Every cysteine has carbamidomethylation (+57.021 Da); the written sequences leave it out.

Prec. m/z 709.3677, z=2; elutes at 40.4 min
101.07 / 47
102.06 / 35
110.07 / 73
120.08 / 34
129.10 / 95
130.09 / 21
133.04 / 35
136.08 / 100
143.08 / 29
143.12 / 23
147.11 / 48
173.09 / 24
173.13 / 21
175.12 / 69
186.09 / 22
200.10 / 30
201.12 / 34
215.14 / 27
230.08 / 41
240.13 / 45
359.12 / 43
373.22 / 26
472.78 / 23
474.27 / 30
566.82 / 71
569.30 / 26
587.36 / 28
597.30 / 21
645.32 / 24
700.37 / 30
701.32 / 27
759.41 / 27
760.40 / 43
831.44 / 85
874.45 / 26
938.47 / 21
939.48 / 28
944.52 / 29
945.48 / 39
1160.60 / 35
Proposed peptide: EKDTIASQLAEGR
Posterior probability: 90%
Chemical formula: C58H100N18O23; Theoretical neutral mass: 1416.7209 Da; Matched intensity: 29%; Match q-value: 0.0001; Protein: IAD-5 dynein heavy chain (GL50803_00111950, A0A644F9X9); Taxon: Giardia intestinalis; Order taken from the database: E1-K2, D3-T4, S7-G12
Ion assignments:
mz,ion
101.07,imm(Q)
102.06,a1
175.12,y1
240.13,b2-H2O
569.30,b5-H2O
700.37,precursor-H2O 2+
760.40,y7
831.44,y8
944.52,y9
1160.60,y11

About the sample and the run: This sample is of Giardia lamblia ATCC 50803 origin. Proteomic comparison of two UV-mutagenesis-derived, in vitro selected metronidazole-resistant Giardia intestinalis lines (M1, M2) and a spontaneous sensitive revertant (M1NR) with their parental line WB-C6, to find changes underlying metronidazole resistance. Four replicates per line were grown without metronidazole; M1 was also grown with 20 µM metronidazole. enzyme=trypsin. Fragmentation by HCD; spectra measured on Q Exactive Plus.